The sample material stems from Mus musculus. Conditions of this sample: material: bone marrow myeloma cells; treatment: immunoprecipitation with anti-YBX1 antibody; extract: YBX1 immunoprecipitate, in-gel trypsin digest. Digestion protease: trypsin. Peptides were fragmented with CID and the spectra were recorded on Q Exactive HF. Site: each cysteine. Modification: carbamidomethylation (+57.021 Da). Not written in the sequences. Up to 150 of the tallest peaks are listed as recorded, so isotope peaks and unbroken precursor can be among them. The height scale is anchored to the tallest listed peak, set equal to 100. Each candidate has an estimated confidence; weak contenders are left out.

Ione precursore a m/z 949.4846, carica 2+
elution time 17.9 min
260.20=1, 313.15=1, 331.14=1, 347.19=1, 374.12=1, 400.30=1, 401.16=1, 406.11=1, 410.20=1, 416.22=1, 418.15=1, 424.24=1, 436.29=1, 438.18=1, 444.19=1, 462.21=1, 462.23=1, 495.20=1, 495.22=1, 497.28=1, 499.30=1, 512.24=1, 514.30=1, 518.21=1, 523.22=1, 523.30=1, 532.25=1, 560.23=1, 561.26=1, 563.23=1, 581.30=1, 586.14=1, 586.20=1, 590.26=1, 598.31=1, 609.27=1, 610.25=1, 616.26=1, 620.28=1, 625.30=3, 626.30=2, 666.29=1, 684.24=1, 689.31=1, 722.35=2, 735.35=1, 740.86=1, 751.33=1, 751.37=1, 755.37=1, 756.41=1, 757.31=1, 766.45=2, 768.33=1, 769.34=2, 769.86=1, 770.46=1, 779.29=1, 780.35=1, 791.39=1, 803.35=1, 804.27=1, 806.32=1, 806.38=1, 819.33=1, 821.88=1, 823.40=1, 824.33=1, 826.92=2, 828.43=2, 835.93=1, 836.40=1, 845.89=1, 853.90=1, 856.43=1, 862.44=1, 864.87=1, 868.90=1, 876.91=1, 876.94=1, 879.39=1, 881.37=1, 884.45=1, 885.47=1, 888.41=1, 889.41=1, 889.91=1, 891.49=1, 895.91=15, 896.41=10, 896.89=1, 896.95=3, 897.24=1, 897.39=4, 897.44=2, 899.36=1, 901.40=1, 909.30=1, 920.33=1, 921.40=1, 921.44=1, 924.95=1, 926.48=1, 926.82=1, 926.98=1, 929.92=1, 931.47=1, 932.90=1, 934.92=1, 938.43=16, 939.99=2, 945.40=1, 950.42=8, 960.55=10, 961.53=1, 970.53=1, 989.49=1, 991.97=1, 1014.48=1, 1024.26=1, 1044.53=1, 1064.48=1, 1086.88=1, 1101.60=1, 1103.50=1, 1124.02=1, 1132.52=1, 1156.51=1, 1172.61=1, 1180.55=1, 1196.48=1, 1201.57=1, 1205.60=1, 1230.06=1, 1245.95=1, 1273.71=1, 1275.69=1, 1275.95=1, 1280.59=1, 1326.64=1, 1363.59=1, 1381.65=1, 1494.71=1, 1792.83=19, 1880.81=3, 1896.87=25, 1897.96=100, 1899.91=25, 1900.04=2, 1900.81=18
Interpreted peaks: 260.20 (y2), 625.30 (b5), 626.30 (b5 iso1), 722.35 (b6), 756.41 (y14-H2O²⁺), 766.45 (y7), 806.38 (b7-NH3), 823.40 (b7), 885.47 (y16-NH3²⁺), 921.40 (b8-NH3), 938.43 (b8), 960.55 (y9), 1132.52 (b10), 1273.71 (y12), 1326.64 (b12)
Assignment: (pyro)-QKEQQPTDPPPPPTNLK
Conf.: 90%
Mass error: -1.8 ppm; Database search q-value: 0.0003; Organism: Mus musculus; Observed mass: 1896.955 Da